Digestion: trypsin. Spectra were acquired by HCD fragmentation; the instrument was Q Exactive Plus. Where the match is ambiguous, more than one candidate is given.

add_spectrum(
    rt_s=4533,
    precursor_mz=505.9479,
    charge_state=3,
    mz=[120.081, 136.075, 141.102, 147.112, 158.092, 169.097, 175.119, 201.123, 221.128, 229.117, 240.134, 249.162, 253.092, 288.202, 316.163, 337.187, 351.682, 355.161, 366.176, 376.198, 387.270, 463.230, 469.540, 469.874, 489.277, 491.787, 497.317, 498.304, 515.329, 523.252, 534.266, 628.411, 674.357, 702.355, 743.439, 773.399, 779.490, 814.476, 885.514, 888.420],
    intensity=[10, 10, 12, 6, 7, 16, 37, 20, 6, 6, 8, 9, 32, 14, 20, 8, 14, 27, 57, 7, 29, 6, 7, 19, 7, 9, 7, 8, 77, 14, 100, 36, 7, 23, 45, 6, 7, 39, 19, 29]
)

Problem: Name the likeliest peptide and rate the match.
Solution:
#1 DHLPAPAADIQVLR (confidence 99%)

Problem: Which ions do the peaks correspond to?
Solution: 534.266: b5; 515.329: y4; 366.176: b3; 743.439: y6; 814.476: y7; 175.119: y1; 628.411: y5; 253.092: b2; 387.270: y3; 888.420: b9; 355.161: int(PAAD); 702.355: b7; 201.123: int(DI-CO); 316.163: b6²⁺; 885.514: y8; 169.097: int(PA); 288.202: y2; 523.252: int(PAPAAD); 351.682: b7²⁺; 141.102: int(PA-CO); 491.787: y9²⁺; 240.134: int(APA); 498.304: y4-NH3; 337.187: int(PAPA); 497.317: y4-H2O; 674.357: a7; 158.092: y1-NH3; 463.230: b4; 773.399: b8; 229.117: int(DI)